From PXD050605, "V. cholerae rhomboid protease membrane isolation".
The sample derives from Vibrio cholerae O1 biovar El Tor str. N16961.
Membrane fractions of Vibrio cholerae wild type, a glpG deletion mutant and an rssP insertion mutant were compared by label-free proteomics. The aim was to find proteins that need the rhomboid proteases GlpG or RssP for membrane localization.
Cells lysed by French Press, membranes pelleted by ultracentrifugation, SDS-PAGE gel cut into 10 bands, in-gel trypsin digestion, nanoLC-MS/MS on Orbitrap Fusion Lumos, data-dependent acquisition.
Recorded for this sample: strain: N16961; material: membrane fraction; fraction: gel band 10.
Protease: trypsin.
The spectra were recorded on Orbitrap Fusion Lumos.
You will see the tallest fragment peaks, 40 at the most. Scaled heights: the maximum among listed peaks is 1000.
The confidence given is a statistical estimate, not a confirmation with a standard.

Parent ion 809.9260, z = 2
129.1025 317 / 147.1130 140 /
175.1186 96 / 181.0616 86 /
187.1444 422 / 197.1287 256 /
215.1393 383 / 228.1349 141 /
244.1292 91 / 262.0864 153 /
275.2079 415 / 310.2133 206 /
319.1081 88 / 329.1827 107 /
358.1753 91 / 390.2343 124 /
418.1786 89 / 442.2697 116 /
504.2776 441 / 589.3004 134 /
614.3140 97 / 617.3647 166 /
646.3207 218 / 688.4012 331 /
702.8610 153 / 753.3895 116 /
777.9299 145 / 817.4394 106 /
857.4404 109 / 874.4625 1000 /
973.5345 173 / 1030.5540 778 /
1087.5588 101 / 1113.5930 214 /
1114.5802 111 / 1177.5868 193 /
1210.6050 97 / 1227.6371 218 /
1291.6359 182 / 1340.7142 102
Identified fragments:
ion	m/z
y8	874.46
y10	1030.55
y4	504.28
a2	187.14
y2	275.21
b2	215.14
y6	688.40
y1-H2O	129.10
b2-H2O	197.13
b6	646.32
y12-CH4SO	1227.64
y11-CH4SO	1113.59
b3-H2O	310.21
y11	1177.59
y12	1291.64
y9	973.53
y5	617.36
int(NM(+15.99))	262.09
y13²⁺	702.86
precursor-CH4SO²⁺	777.93
int(LN)	228.13
y1	147.11
b5	589.30
y3	390.23
b4	442.27
y14²⁺	753.39
y8-NH3	857.44
int(TLN)	329.18
y7	817.44
y13-CH4SO	1340.71
int(NDK)	358.18
int(DK)	244.13
int(NM(+15.99)GV)	418.18
int(NM(+15.99)G)	319.11
Best hit: ITLNM(+15.99)GVGEAINDKK
Certainty: confident
Elemental formula: C68H119N19O24S; Cleavages seen: 14 of 14; Taxon: Vibrio cholerae; Neutral mass: 1617.837 Da; Order taken from the database: none